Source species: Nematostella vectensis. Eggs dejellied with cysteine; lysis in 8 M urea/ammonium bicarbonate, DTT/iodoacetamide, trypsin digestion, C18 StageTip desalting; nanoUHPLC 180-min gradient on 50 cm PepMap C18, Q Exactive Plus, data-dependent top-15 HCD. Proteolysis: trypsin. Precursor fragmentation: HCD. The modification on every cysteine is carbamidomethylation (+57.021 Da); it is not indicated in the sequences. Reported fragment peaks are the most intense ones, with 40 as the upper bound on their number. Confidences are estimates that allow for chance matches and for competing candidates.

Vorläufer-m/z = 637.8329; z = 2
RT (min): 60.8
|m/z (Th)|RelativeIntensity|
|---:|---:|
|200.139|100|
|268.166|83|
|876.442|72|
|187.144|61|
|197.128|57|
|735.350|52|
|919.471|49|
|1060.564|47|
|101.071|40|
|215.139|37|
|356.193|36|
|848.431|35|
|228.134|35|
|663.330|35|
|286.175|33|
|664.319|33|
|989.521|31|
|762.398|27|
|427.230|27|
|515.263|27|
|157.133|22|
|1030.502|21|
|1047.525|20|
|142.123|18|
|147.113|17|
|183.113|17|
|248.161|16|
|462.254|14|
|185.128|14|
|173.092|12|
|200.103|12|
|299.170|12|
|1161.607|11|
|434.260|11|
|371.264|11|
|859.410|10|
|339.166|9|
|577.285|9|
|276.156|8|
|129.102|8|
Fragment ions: y1 147.11 | y2 276.16 | y4 462.25 | y5 577.29 | y6 664.32 | y7 735.35 | y8 848.43 | y9 919.47 | y10 1047.53 | b2 228.13 | b3 356.19 | b4 427.23 | y1-H2O 129.10 | y10-NH3 1030.50 | y10-H2O 2+ 515.26 | b3-NH3 339.17 | a2 200.14 | int. AI-CO 157.13 | int. AI 185.13 | int. QA 200.10 | Imm-Q 101.07
Candidate sequences:
1. NLQAIASDSVEK	secure
PTMs: none
Molecular formula: C53H91N15O21
Monoisotopic mass: 1273.6514 Da
Precursor mass error: -0.1 ppm
Intensity explained: 50%
Backbone bonds with an ion: 9 of 11
Taxon: Nematostella vectensis
Neutral mass: 1273.651 Da
Order not fixed by the main ion series: N1-L2, S9-V10